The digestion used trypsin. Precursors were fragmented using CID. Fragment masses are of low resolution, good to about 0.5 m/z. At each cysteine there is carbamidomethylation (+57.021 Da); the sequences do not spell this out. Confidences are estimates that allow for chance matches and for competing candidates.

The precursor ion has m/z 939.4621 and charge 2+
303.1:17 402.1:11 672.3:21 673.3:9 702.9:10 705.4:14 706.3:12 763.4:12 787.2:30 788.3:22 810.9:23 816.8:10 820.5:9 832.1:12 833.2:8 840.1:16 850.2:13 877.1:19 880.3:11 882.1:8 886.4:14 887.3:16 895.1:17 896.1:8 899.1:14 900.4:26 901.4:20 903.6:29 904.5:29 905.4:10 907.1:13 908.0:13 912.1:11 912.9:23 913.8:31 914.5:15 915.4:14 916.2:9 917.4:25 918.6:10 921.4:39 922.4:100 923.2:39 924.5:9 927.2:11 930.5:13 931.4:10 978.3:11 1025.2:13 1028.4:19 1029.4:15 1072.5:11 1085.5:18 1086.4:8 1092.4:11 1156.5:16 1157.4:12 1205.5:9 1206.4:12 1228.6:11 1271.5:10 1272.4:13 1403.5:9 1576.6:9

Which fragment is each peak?
303.1,y3
402.1,y4
672.3,y7
787.2,y8
900.4,y9
1028.4,y10
1156.5,y12
1271.5,y13
840.1,y16^2+
850.2,b8
978.3,b9
1206.4,b11
930.5,precursor-18^2+
673.3,y7 13C
1029.4,y10 13C
1157.4,y12 13C

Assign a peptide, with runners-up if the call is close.
AQLYMDGAQIDGNVVGAR, near certain

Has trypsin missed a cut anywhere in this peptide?
The peptide contains none.

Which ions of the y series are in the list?
y3, y4, y7, y8, y9, y10, y12, y13 and y16.

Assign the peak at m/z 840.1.
The m/z 840.1 peak is y16^2+, meaning the last 16 residues (LYMDGAQIDGNVVGAR), charge 2+.

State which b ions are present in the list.
b8, b9 and b11.